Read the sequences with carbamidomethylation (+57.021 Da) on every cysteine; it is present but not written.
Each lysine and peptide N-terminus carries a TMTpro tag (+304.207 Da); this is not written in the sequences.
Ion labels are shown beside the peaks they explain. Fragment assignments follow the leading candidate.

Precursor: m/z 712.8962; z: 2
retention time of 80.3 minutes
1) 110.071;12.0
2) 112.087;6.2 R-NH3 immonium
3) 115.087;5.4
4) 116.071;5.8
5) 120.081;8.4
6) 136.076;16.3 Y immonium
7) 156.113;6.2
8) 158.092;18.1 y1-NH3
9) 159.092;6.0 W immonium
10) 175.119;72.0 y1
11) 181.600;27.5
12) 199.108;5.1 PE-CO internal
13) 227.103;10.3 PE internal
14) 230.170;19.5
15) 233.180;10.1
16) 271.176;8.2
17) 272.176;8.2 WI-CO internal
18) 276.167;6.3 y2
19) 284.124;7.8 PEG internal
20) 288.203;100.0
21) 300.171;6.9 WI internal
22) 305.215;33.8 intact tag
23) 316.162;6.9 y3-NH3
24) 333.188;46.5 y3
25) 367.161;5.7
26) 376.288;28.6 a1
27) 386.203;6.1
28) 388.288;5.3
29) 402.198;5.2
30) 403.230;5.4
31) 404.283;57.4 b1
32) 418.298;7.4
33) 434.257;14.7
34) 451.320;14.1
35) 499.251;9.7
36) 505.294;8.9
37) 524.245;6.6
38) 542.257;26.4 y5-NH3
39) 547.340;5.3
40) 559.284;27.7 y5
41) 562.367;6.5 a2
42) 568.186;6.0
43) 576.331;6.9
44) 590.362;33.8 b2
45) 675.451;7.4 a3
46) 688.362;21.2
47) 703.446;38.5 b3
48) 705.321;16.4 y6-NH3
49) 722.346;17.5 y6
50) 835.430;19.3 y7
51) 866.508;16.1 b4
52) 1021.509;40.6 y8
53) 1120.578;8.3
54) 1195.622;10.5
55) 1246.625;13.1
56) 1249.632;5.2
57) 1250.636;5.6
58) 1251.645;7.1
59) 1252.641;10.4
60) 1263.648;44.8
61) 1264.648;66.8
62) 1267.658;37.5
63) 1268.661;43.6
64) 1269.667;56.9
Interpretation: VWIYPEGTR
Confidence: 0.99
Also possible: n/a
Molecular formula: C61[13C]7H102N14[15N]2O17; Calculated mass: 1423.7784 Da; Error: -0.4 ppm; Explained intensity: 48%; Bond coverage: 7 of 8; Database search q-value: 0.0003

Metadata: Derived from Mus musculus. Recorded for this sample: material: liver; mixed channels: liver from 8 mouse strains (129S1/SvImJ, A/J, C57BL/6J, CAST/EiJ, NOD/ShiLtJ, NZO/HlLtJ, PWK/PhJ, WSB/EiJ). Protease: trypsin. For these measurements the instrument was Orbitrap Eclipse and fragmentation was done by HCD.